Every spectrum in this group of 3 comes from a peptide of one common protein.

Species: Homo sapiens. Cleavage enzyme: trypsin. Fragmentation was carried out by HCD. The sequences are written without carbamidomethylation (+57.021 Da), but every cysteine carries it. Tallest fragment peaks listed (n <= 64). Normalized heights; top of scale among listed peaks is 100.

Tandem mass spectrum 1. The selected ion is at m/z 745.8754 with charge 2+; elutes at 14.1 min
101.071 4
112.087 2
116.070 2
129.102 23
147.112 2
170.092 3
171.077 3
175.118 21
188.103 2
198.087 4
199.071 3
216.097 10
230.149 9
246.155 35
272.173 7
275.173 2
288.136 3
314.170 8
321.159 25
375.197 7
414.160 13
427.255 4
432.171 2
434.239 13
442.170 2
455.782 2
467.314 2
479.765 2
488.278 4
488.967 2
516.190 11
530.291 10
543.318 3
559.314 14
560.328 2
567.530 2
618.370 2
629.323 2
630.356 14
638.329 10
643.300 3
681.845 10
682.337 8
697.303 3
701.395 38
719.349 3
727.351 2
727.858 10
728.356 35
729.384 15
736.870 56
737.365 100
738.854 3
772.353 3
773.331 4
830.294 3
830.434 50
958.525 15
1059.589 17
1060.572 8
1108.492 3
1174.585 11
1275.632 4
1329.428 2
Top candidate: QSTDTKEAAAIEAR, 0.99
Ions assigned: 175.118 [y1], 246.155 [y2], 375.197 [y3], 488.278 [y4], 559.314 [y5], 630.356 [y6], 701.395 [y7], 830.434 [y8], 958.525 [y9], 479.765 [y9 2+], 1059.589 [y10], 530.291 [y10 2+], 638.329 [y12 2+], 681.845 [y13 2+], 216.097 [b2], 432.171 [b4], 629.323 [y12-H2O 2+], 198.087 [b2-H2O], 199.071 [b2-NH3], 414.160 [b4-H2O], 516.190 [b5-NH3], 643.300 [b6-H2O], 772.353 [b7-H2O], 773.331 [b7-NH3], 101.071 [a1], 188.103 [a2], 736.870 [precursor-H2O 2+], 737.365 [precursor-NH3 2+], 230.149 [internal-TK], 314.170 [internal-AIE], 112.087 [immonium R-NH3]

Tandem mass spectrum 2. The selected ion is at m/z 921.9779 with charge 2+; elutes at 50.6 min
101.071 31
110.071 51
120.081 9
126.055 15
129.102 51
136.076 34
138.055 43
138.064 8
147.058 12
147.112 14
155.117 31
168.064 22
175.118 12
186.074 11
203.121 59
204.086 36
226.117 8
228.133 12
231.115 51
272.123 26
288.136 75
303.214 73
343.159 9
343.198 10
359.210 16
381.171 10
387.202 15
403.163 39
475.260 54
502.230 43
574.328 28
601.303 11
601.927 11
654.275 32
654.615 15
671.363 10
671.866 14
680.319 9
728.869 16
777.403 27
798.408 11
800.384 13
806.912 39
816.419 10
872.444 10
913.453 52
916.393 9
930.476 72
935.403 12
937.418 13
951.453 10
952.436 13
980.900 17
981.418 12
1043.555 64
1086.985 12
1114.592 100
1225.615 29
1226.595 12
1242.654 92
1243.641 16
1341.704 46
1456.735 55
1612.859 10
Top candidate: VMGVDVQALNNQVGDRK, 0.99
Ions assigned: 147.112 [y1], 303.214 [y2], 475.260 [y4], 574.328 [y5], 816.419 [y7], 930.476 [y8], 1043.555 [y9], 1114.592 [y10], 1242.654 [y11], 1341.704 [y12], 671.363 [y12 2+], 1456.735 [y13], 728.869 [y13 2+], 1612.859 [y15], 806.912 [y15 2+], 872.444 [y16 2+], 231.115 [b2], 288.136 [b3], 387.202 [b4], 502.230 [b5], 601.303 [b6], 800.384 [b8], 129.102 [y1-H2O], 798.408 [y7-H2O], 1225.615 [y11-NH3], 203.121 [a2], 359.210 [a4], 913.453 [precursor-NH3 2+], 228.133 [internal-VQ], 272.123 [internal-GVD], 343.159 [internal-DVQ], 403.163 [internal-MGVD], 101.071 [immonium Q], 671.866 [y12 2+ M+1]

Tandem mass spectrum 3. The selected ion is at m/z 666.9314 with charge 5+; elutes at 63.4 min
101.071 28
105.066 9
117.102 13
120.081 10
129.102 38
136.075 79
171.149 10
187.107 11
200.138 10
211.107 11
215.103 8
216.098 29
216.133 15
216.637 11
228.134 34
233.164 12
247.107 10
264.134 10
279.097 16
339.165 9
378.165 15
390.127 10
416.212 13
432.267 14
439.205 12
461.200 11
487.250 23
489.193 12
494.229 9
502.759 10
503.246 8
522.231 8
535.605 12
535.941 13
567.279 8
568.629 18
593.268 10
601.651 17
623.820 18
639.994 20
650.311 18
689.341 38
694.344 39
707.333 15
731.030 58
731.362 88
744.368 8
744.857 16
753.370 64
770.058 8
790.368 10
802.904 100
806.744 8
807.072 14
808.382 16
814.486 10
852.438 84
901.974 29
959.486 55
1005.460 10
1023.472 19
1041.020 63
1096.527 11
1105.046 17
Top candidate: SKEAAYGTSQVQYDVVVQMLEKEEADRTR, 0.99
Ions assigned: 432.267 [y3], 216.637 [y3 2+], 502.759 [y8 2+], 567.279 [y9 2+], 623.820 [y10 2+], 689.341 [y11 2+], 753.370 [y12 2+], 802.904 [y13 2+], 535.605 [y13 3+], 852.438 [y14 2+], 568.629 [y14 3+], 901.974 [y15 2+], 601.651 [y15 3+], 959.486 [y16 2+], 639.994 [y16 3+], 1041.020 [y17 2+], 694.344 [y17 3+], 1105.046 [y18 2+], 770.058 [y19 3+], 216.133 [b2], 416.212 [b4], 487.250 [b5], 650.311 [b6], 707.333 [b7], 808.382 [b8], 1023.472 [b10], 744.368 [y12-H2O 2+], 744.857 [y12-NH3 2+], 1096.527 [y18-NH3 2+], 790.368 [b8-H2O], 439.205 [b9-H2O 2+], 1005.460 [b10-H2O], 187.107 [internal-DV-CO], 200.138 [internal-QV-CO], 215.103 [internal-DV], 216.098 [internal-SQ], 228.134 [internal-QV], 279.097 [internal-YD], 378.165 [internal-YDV], 101.071 [immonium Q], 136.075 [immonium Y], 535.941 [y13 3+ M+1]

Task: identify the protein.
RIB43A-like with coiled-coils protein 1 (RIBC1, Q8N443).

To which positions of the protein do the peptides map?
QSTDTKEAAAIEAR (6-19), VMGVDVQALNNQVGDRK (37-53), SKEAAYGTSQVQYDVVVQMLEKEEADRTR (61-89).

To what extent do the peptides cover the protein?
Residue count: 60 covered of 379 total (16%).